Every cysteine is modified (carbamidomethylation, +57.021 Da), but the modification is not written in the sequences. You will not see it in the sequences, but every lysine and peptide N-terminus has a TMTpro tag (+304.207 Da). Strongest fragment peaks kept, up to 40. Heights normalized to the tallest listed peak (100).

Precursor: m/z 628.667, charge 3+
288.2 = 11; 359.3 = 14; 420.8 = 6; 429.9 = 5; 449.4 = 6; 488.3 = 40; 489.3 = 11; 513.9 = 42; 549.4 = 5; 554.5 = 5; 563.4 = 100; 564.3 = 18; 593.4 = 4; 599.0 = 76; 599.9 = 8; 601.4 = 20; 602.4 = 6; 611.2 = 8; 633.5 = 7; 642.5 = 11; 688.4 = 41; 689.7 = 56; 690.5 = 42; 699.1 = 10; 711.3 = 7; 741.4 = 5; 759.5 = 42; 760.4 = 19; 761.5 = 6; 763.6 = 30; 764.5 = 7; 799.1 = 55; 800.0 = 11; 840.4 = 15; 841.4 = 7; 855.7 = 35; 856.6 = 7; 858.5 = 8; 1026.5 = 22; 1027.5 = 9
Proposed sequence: QMFEGEVASLEALR
Posterior probability: 99%
Alternative assignments: none
Formula: C76[13C]7H135N19[15N]2O26S
Share of listed intensity explained: 78%
Backbone bonds with an ion: 11 of 13
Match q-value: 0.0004
Taxon: Homo sapiens
Stretches of unproven order: Q1-F3
Identified fragments:
| m/z | ion |
|---|---|
| 288.2 | y2 |
| 359.3 | y3 |
| 429.9 | y8++ |
| 449.4 | b5++ |
| 488.3 | y4 |
| 489.3 | y4 isotope |
| 513.9 | b6++ or y10-H2O++ |
| 554.5 | b7-H2O++ |
| 563.4 | b7++ |
| 599.0 | b8++ |
| 601.4 | y5 |
| 602.4 | y5 isotope |
| 633.5 | b9-H2O++ |
| 642.5 | b9++ |
| 688.4 | y6 |
| 699.1 | b10++ |
| 711.3 | b3 |
| 741.4 | y7-H2O |
| 759.5 | y7 |
| 760.4 | y7 isotope |
| 763.6 | b11++ |
| 799.1 | b12++ |
| 840.4 | b4 |
| 855.7 | b13++ |
| 858.5 | y8 |
| 1026.5 | b6 |
| 1027.5 | b6 isotope |

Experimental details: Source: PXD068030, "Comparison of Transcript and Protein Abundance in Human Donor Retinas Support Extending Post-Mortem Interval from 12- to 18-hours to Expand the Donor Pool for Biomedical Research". The sample originates from Homo sapiens. The sample: material: retina (macular punch inferior to fovea); mixed in multiplex: post-mortem interval 12 h and 18 h, 7 donors; fraction: high pH fraction 22% acetonitrile. Proteins were subjected to digestion with trypsin. Data were collected with CID fragmentation on Orbitrap Eclipse. The fragment scans are low resolution (about ±0.5 m/z).